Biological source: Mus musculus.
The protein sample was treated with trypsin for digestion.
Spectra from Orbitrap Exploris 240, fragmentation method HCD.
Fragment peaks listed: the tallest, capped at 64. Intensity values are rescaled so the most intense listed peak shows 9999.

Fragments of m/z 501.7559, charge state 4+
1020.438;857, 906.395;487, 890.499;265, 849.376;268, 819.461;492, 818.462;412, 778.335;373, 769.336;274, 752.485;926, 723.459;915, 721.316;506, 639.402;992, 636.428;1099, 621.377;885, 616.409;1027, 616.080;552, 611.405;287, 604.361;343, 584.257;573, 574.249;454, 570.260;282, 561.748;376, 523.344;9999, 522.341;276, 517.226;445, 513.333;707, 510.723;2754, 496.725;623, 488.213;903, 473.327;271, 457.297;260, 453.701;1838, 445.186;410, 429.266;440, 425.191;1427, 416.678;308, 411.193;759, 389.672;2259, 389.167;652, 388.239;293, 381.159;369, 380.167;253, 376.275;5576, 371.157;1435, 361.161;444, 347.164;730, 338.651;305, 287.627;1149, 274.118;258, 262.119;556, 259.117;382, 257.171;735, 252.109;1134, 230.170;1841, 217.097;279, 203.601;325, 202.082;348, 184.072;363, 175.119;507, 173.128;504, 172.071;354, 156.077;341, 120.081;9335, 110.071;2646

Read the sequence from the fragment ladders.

The precursor, m/z 501.7559 with charge state 4+, has neutral mass 2002.994 Da.

Stepping through the y ions from the C-terminus, beginning from water plus a proton (19.018):
y1 376.275: +357.257 = K(+229.16)
y2 523.344: +147.069 = F
y3 636.428: +113.084 = L/I
y4 723.459: +87.031 = S
Difference between MH+ and the last y ion: 1280.54 = an open gap

b-ion series, N-terminus onward, starting at 1.007 (a proton):
b2 252.109: +251.102 = a gap that fits H + N (order open)
b3 389.167: +137.058 = H
b4 517.226: +128.059 = Q
b5 574.249: +57.023 = G
b6 721.316: +147.067 = F
b7 778.335: +57.019 = G
b8 849.376: +71.041 = A
b9 906.395: +57.019 = G
b10 1020.438: +114.043 = N

b 1020.438 plus y 723.459 differs from the neutral mass plus two protons by 261.11 = a gap that fits F + N (order open)

Combined: [gap 251.102]HQGFGAGN[gap 261.11]SLFK[TMT6plex]. These steps give only the mass of each gap. Leu and Ile weigh the same, so both are written L.

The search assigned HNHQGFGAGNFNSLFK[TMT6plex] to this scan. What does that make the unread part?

Gap 251.102 -> HN (251.102)
Gap 261.11 -> FN (261.111)
Its calculated mass is 2002.996 Da, and the precursor gives 2002.994.

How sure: very high, 99%
Annotated peaks:
  523.344 y2+
  120.081 imm F
  376.275 y1+
  510.723 b10++
  110.071 imm H
  389.672 b7++
  230.170 whole tag
  453.701 b9++
  371.157 b3-H2O+
  425.191 b8++
  287.627 b5++
  252.109 b2+
  636.428 y3+
  723.459 y4+
  1020.438 b10+
  389.167 b3+
  584.257 b11++
  262.119 internal NF
  721.316 b6+
  906.395 b9+
  574.249 b5+
  517.226 b4+
  361.161 b6++
  445.186 b9-NH3++
  259.117 b4++
  778.335 b7+
  381.159 b7-NH3++
  184.072 internal NS-H2O
  172.071 internal GN
  202.082 internal NS
  416.678 b8-NH3++
  849.376 b8+
  380.167 internal NHQ